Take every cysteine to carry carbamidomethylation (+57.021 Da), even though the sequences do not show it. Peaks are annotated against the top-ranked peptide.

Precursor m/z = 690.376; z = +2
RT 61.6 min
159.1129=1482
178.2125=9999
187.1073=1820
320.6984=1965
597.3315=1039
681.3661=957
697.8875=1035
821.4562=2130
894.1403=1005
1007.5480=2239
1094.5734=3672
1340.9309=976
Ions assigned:
a2 159.1129
b2 187.1073
y9^2+ 597.3315
parent-H2O^2+ 681.3661
y6 821.4562
y7 1007.5480
y8 1094.5734
Potential peptides:
#1 SVVSWK(gg)TGVFR - probable
Chemical formula: C63H98N18O17; Monoisotopic mass: 1378.7357 Da; Matched intensity: 47%; Bond coverage: 4 of 10; Protein match: DNA dC->dU-editing enzyme APOBEC-3C (APOBEC3C, Q9NRW3)

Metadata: Organism: Homo sapiens. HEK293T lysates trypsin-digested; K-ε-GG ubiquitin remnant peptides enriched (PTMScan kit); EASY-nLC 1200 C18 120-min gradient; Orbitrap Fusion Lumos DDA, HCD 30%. Peptides were generated by digestion with trypsin. Which instrument and fragmentation? Orbitrap Fusion Lumos and HCD.